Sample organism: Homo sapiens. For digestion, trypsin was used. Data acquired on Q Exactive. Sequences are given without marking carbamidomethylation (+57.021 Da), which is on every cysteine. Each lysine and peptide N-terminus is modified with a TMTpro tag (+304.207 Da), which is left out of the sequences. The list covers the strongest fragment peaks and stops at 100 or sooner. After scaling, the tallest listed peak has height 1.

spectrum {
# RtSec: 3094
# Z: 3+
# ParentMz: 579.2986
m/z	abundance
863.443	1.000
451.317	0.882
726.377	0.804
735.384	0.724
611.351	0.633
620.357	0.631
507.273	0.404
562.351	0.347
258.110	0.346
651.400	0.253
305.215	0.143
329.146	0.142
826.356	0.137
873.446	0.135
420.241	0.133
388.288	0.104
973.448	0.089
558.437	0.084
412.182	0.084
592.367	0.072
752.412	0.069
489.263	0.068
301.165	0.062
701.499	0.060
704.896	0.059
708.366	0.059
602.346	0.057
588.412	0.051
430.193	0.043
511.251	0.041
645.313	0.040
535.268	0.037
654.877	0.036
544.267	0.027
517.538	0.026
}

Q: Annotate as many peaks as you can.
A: 451.317 [y1], 611.351 [y2], 726.377 [y3], 873.446 [y4], 420.241 [b1], 507.273 [b2], 620.357 [b3], 735.384 [b4], 863.443 [b5], 708.366 [y3-18], 489.263 [b2-18], 602.346 [b3-18], 592.367 [a3], 305.215 [cleaved tag]

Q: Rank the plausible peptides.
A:
- DSLDQFDCK, probability 99%